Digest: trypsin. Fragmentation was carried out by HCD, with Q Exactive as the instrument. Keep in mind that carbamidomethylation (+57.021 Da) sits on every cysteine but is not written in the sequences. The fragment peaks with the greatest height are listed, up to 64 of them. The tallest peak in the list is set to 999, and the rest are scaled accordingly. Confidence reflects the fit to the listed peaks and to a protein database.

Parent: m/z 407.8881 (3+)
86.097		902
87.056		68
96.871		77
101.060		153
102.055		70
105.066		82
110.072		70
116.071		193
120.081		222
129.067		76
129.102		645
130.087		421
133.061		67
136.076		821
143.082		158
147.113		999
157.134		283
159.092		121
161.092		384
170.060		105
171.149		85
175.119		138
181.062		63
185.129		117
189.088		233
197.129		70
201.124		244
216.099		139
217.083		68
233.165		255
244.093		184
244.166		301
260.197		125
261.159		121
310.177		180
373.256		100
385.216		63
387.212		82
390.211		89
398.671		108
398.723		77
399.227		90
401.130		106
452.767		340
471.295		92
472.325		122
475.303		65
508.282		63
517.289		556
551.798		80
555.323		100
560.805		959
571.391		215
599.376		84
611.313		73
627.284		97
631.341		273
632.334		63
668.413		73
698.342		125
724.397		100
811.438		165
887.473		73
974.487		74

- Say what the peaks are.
  147.11: y1 +K | 310.18: y2 +Y | 452.77: y7(2+) | 517.29: y8(2+) +E | 560.81: y9(2+) +S | 189.09: b2 +TS | 129.10: y1-18 | 130.09: y1-17 | 631.34: y5-18 | 632.33: y5-17 | 508.28: y8-18(2+) | 551.80: y9-18(2+) | 161.09: a2 | 217.08: internal-SE | 86.10: L/I immonium | 102.06: E immonium | 136.08: Y immonium

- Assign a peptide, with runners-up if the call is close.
  TSEVRPELYK - near certain

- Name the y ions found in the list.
  y1, y2, y7, y8 and y9.

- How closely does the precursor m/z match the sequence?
  The calculated m/z equals 407.8873; accordingly, the error equals +1.9 ppm.

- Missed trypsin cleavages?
  No.

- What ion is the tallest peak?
  Peak m/z 147.113 -> y1: the last residue (K), charge 1+.